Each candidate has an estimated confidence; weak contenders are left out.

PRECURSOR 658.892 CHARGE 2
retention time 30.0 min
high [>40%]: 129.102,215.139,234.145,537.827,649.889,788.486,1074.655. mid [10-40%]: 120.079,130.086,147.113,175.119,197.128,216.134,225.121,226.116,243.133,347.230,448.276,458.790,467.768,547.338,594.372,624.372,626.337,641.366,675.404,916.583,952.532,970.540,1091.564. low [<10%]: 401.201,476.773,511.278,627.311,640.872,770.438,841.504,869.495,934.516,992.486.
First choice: EIGTKIQVTISK
How sure: 99%
Modified residues: none | Calculated monoisotopic mass: 1315.7711 Da | Intensity explained: 80% | Cleavages seen: 10 of 11 | Precursor neutral mass: 1315.769 Da | Order taken from the database: G3-T4
Fragment annotation:
129.10  y1-H2O
130.09  y1-NH3
147.11  y1
215.14  a2
216.13  y2-H2O
225.12  b2-H2O
234.15  y2
243.13  b2
347.23  y3
401.20  b4
448.28  y4
458.79  y8(2+)
476.77  b9-H2O(2+)
537.83  y10(2+)
547.34  y5
594.37  y11(2+)
624.37  b6-H2O
649.89  prec-H2O(2+)
675.40  y6
770.44  b7
788.49  y7
869.50  b8
916.58  y8
952.53  b9-H2O
1074.66  y10

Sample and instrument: Experimental condition: run type: standard. Fragmentation: HCD. The sample consists of synthetic peptides.